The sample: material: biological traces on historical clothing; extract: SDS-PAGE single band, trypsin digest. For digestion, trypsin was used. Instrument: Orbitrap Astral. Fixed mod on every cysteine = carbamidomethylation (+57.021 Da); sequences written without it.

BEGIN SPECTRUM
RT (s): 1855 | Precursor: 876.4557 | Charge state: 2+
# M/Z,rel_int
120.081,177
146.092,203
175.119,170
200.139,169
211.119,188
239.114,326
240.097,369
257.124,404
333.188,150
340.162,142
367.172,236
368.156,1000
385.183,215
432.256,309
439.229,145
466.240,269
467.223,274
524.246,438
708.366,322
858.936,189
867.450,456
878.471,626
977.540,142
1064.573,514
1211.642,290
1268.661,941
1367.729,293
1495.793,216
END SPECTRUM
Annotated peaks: [(175.119, "y(1) +R"), (333.188, "y(3) +GT"), (432.256, "y(4) +V"), (708.366, "y(6) +FE"), (878.471, "y(8) +GI"), (977.540, "y(9) +V"), (1064.573, "y(10) +S"), (1211.642, "y(11) +F"), (1268.661, "y(12) +G"), (1367.729, "y(13) +V"), (1495.793, "y(14) +Q"), (257.124, "b(2) +QQ"), (385.183, "b(3) +Q"), (239.114, "b(2)-18"), (240.097, "b(2)-17"), (367.172, "b(3)-18"), (368.156, "b(3)-17"), (466.240, "b(4)-18"), (467.223, "b(4)-17"), (524.246, "b(5)-17"), (867.450, "parent-18^2"), (120.081, "immonium F")]
Best candidate: QQQVGFSVGIFEVGTR 0.99
Mods: none
Explained intensity: 89%
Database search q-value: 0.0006
Observed mass: 1750.897 Da
Residues whose order the peaks leave open: G9-I10, F11-E12, G14-T15